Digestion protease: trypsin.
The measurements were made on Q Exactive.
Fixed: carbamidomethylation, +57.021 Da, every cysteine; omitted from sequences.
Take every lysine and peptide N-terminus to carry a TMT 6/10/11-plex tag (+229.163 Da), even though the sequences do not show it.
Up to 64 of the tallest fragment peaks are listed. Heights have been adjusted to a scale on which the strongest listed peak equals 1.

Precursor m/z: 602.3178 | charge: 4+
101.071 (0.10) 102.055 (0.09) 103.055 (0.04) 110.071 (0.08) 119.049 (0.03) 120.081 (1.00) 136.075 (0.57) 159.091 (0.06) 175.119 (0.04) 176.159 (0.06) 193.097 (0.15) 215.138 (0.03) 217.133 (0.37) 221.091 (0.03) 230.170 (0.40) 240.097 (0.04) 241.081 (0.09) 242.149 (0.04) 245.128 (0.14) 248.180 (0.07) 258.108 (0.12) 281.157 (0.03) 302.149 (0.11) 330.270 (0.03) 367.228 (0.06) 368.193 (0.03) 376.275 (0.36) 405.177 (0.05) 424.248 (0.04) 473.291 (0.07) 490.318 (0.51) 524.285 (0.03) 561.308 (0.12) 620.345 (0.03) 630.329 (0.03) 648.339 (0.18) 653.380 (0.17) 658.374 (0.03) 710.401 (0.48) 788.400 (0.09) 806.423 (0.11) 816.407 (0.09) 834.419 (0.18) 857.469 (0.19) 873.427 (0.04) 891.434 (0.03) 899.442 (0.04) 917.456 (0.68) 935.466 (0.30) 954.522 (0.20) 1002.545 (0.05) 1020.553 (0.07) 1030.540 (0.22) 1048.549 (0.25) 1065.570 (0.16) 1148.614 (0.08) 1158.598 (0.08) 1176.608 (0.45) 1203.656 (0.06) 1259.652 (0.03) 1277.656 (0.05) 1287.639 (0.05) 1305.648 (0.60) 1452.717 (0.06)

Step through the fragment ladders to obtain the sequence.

The precursor's neutral mass is 2405.242 Da, given m/z 602.3178 and charge 4+.

y series, read from the C-terminus, beginning at water plus a proton (19.018):
y1 376.275: +357.257 = K(+229.16)
y2 490.318: +114.043 = N
y3 653.380: +163.062 = Y
y4 710.401: +57.021 = G
y5 857.469: +147.068 = F
y6 954.522: +97.053 = P
From the last y ion to the intact peptide (MH+): 1451.73 = a gap, not read here

Take a proton (1.007) as the start and read the b series from the N-terminus:
b1 367.228: +366.221 = H with the terminal +229.16
b2 424.248: +57.020 = G
b3 561.308: +137.060 = H
b4 648.339: +87.031 = S
b5 834.419: +186.080 = W
b6 935.466: +101.047 = T
b7 1048.549: +113.083 = L/I
b8 1176.608: +128.059 = Q
b9 1305.648: +129.040 = E
b10 1452.717: +147.069 = F

The matching sequence is HGHSWTLQEFPFGYNK, which has a calculated mass of 2405.232 Da. Caveat: nothing in these steps tells L from I.

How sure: 0.99
Fragment ions: 120.08 Imm-F, 917.46 b(6)-H2O, 1305.65 b(9), 136.08 Imm-Y, 490.32 y(2), 710.40 y(4), 1176.61 b(8), 230.17 whole tag, 217.13 internal FP-CO, 376.28 y(1), 935.47 b(6), 1048.55 b(7), 1030.54 b(7)-H2O, 954.52 y(6), 857.47 y(5), 648.34 b(4), 834.42 b(5), 653.38 y(3), 193.10 internal GY-CO, 245.13 internal FP, 258.11 internal QE, 561.31 b(3), 806.42 a(5), 302.15 internal PFG, 101.07 Imm-Q, 102.06 Imm-E, 816.41 b(5)-H2O, 110.07 Imm-H, 1148.61 a(8), 1158.60 b(8)-H2O, 473.29 y(2)-NH3, 1020.55 a(7), 367.23 b(1), 159.09 Imm-W, 1452.72 b(10), 1277.66 a(9), 405.18 internal QEF, 1287.64 b(9)-H2O, 242.15 internal LQ, 424.25 b(2), 240.10 internal QE-H2O, 221.09 internal GY, 620.35 a(4), 630.33 b(4)-H2O, 215.14 internal TL, 281.16 b(3)++